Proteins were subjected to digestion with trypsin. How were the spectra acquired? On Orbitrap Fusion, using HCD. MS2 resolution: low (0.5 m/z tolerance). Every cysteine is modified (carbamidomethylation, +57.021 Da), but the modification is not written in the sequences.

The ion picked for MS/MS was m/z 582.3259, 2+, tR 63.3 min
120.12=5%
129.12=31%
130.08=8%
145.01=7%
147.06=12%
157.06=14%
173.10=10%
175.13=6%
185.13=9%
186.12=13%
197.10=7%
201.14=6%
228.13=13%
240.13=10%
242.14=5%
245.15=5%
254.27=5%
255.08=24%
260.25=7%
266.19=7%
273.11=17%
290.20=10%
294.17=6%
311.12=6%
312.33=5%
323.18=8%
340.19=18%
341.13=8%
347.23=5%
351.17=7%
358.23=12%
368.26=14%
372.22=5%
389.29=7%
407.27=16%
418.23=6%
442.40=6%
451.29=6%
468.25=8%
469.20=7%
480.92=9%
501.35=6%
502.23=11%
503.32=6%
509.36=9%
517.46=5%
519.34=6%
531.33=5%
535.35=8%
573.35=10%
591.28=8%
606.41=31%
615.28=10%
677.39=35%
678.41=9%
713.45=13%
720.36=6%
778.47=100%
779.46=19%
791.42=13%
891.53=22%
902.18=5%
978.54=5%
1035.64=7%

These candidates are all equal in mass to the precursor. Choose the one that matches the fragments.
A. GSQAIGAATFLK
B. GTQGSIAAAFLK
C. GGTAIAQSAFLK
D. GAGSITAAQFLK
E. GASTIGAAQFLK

The answer is D.

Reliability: high, 99%
Annotation:
120.12 immonium F
129.12 b2 or y1-H2O
147.06 y1
186.12 b3
242.14 y2-H2O
245.15 a4
255.08 b4-H2O
260.25 y2
273.11 b4
358.23 a5
368.26 b5-H2O
389.29 y3-H2O
407.27 y3
480.92 y9-H2O++
535.35 y4
573.35 prec-H2O++
606.41 y5
677.39 y6
678.41 y6 isotope
778.47 y7
779.46 y7 isotope
891.53 y8
978.54 y9
1035.64 y10